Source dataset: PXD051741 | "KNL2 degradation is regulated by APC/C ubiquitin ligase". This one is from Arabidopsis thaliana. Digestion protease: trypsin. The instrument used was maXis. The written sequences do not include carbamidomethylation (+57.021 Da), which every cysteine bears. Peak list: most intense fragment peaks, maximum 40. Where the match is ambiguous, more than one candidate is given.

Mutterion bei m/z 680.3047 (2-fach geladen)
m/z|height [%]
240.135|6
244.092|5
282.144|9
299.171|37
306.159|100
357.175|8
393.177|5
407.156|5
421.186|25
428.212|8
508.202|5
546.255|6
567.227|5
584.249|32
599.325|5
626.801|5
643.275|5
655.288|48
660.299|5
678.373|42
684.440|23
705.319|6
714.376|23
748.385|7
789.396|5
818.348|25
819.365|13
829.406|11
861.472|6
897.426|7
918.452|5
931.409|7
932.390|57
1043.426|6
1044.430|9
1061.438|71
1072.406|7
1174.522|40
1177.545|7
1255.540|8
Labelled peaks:
306.159,y2 +MR
421.186,y3 +N[+0.9840]
584.249,y4 +Y
655.288,y5 +A
818.348,y6 +Y
932.390,y7 +N
1061.438,y8 +E
1174.522,y9 +L
299.171,b3 +NAL
428.212,b4 +E
705.319,b6 +NY
567.227,y4-NH3
1043.426,y8-H2O
282.144,b3-NH3
244.092,internal EN
357.175,internal LEN
407.156,internal ENY
Shortlist:
1) NALENYAYN[+0.9840]MR	0.99
Formula: C58H86N16O20S; Monoisotopic mass: 1358.5925 Da; Measured neutral mass: 1358.595 Da; Order not shown by the fragments: N1-A2, M10-R11